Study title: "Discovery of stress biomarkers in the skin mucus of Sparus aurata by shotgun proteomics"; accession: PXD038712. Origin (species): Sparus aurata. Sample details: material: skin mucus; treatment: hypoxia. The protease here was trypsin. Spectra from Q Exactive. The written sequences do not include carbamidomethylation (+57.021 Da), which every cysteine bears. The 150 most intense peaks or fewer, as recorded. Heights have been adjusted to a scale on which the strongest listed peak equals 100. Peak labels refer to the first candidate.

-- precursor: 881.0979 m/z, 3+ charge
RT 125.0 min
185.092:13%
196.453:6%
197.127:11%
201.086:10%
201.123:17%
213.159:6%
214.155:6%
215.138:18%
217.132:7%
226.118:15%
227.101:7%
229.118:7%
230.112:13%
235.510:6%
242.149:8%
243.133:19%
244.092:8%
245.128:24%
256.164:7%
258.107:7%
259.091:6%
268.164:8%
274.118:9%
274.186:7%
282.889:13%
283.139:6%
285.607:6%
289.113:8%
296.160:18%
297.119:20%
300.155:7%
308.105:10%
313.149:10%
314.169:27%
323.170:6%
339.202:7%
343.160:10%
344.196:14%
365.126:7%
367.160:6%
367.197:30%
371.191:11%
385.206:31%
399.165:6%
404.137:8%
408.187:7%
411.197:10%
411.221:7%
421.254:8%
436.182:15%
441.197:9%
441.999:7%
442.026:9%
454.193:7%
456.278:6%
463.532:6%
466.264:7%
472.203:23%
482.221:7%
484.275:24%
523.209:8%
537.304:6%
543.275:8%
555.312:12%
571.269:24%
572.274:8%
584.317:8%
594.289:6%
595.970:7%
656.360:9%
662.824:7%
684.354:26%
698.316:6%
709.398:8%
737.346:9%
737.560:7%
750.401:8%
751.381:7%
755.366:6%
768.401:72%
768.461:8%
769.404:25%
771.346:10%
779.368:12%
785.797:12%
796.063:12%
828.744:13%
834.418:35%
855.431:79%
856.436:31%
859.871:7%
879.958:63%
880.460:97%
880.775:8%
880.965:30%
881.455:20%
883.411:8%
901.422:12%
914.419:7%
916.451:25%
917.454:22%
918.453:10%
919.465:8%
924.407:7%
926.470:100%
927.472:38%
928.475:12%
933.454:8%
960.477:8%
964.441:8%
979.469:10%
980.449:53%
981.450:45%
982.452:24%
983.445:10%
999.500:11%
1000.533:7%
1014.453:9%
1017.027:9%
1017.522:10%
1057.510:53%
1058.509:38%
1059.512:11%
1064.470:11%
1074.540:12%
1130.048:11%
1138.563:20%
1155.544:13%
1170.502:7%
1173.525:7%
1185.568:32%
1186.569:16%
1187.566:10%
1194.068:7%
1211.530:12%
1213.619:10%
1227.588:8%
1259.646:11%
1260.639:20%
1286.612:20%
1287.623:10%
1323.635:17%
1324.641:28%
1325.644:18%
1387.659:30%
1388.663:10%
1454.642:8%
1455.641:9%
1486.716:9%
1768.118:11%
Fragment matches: 274.186 = y(2) +VR, 421.254 = y(3) +F, 584.317 = y(4) +Y, 768.401 = y(6) +PS, 855.431 = y(7) +S, 926.470 = y(8) +A, 1057.510 = y(9) +M, 1185.568 = y(10) +Q, 1286.612 = y(11) +T, 1387.659 = y(12) +T, 979.469 = y(18)^2, 243.133 = b(2) +EL, 314.169 = b(3) +A, 385.206 = b(4) +A, 484.275 = b(5) +V, 555.312 = b(6) +A, 684.354 = b(7) +E, 1155.544 = b(12), 751.381 = y(6)-NH3, 296.160 = b(3)-H2O, 367.197 = b(4)-H2O, 466.264 = b(5)-H2O, 537.304 = b(6)-H2O, 215.138 = a(2), 456.278 = a(5), 656.360 = a(7), 185.092 = internal-SP, 201.086 = internal-AE, 201.123 = internal-VT, 227.101 = internal-EP, 229.118 = internal-EV, 230.112 = internal-TQ, 242.149 = internal-AAV, 256.164 = internal-LAA, 300.155 = internal-VAE, 343.160 = internal-PASS, 371.191 = internal-AVAE, 472.203 = internal-PASSE, 571.269 = internal-PASSEV, 594.289 = internal-PSYFV, 572.274 = internal-PASSEV isotope, 769.404 = y(6) isotope, 856.436 = y(7) isotope, 927.472 = y(8) isotope, 928.475 = y(8) 2nd isotope, 1058.509 = y(9) isotope, 1059.512 = y(9) 2nd isotope, 1186.569 = y(10) isotope, 1187.566 = y(10) 2nd isotope, 1287.623 = y(11) isotope, 1388.663 = y(12) isotope
Best match: ELAAVAEPASSEVTTQMASPSYFVR
Est. probability: 99%
Next best: none
Modified residues: none; Formula: C115H181N29O40S; Calculated monoisotopic mass: 2640.2741 Da; Cleavages seen: 17 of 24; Taxon: Sparus aurata; Observed mass: 2640.272 Da; Order not shown by the fragments: E1-L2, P8-E12, P20-S21, V24-R25